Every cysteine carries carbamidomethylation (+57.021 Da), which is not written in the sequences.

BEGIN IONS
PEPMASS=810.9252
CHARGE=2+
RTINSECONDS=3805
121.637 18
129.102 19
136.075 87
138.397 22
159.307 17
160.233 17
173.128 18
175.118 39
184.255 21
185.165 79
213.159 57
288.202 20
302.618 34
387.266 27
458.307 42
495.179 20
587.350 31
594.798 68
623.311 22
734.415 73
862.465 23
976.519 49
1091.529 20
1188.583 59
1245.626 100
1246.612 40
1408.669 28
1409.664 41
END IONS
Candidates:
1. VLYGPDNQFEAVIR, secure, 99%
Modified residues: none; Calculated mass: 1619.8308 Da; Precursor mass error: +3.1 ppm; Explained intensity: 79%; Backbone bonds with an ion: 12 of 13; Protein match: alpha-glucosidase (ASPBRDRAFT_130580, A0A1L9UCF5); Residues: 160-173; Neutral mass: 1619.836 Da
Peak identities: 136.075 -> imm Y | 175.118 -> y1 | 185.165 -> a2 | 213.159 -> b2 | 288.202 -> y2 | 387.266 -> y3 | 458.307 -> y4 | 587.350 -> y5 | 594.798 -> y10 2+ | 623.311 -> y11 2+ | 734.415 -> y6 | 862.465 -> y7 | 976.519 -> y8 | 1091.529 -> y9 | 1188.583 -> y10 | 1245.626 -> y11 | 1408.669 -> y12 | 1409.664 -> y12 isotope

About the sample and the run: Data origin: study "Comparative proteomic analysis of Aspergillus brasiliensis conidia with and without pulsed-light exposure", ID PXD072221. Source species: Aspergillus brasiliensis CBS 101740. The sample: strain: CBS 101740; material: conidia; treatment: untreated control; dose: 0 J/cm2. Proteins were digested with trypsin. Spectra were acquired on Q Exactive HF.